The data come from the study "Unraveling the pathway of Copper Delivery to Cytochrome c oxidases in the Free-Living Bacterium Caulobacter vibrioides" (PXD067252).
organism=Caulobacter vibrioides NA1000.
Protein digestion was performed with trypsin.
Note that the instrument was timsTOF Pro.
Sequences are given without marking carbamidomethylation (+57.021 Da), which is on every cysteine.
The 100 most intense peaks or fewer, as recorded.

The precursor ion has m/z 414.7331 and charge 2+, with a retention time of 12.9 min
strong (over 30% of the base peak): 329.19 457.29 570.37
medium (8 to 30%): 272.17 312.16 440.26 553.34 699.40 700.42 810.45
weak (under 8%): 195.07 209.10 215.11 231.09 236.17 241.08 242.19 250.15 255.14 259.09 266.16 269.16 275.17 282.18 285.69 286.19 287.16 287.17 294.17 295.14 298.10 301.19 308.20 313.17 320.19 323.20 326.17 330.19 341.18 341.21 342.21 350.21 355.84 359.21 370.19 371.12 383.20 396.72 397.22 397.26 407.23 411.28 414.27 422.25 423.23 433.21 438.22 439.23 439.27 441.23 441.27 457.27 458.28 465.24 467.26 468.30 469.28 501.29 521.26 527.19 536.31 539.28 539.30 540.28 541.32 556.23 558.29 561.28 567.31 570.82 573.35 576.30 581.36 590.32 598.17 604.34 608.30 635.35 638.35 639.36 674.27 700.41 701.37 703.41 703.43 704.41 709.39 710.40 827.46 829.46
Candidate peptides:
  EELKGPR (0.99)
Modified residues: none
Molecular formula: C35H61N11O12
Monoisotopic mass: 827.4501 Da
Taxon: Caulobacter vibrioides
Neutral mass: 827.452 Da
Order taken from the database: P6-R7
Peak assignments: y2 = 272.17 | y3 = 329.19 | y4 = 457.29 | y5 = 570.37 | y5++ = 285.69 | y6 = 699.40 | y6++ = 350.21 | b2 = 259.09 | y2-NH3 = 255.14 | y3-NH3 = 312.16 | y4-H2O = 439.27 | y4-NH3 = 440.26 | y5-NH3 = 553.34 | y6-H2O++ = 341.21 | b2-H2O = 241.08 | b5-H2O = 539.28 | a2 = 231.09 | y6 isotope = 700.41